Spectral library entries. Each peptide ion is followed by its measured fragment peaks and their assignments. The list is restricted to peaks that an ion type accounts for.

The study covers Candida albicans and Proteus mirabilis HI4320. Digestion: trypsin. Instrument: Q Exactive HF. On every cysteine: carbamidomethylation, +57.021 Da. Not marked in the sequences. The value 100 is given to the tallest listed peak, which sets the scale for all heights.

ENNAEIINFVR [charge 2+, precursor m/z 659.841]
120.081 | 100 imm(F)
158.093 | 17 y1-NH3
175.119 | 100 y1
186.088 | 18 internal-NA
226.082 | 16 b2-H2O
228.135 | 24 internal-IN
229.094 | 17 internal-NN
244.091 | 13 b2
274.188 | 11 y2
340.125 | 34 b3-H2O
341.110 | 43 b3-NH3
341.218 | 18 internal-IIN
404.230 | 14 y3-NH3
412.145 | 23 b4-NH3
518.273 | 15 y4-NH3
535.301 | 50 y4
648.385 | 76 y5
761.469 | 87 y6
890.509 | 67 y7
961.535 | 31 y8
Match confidence: very high, 99%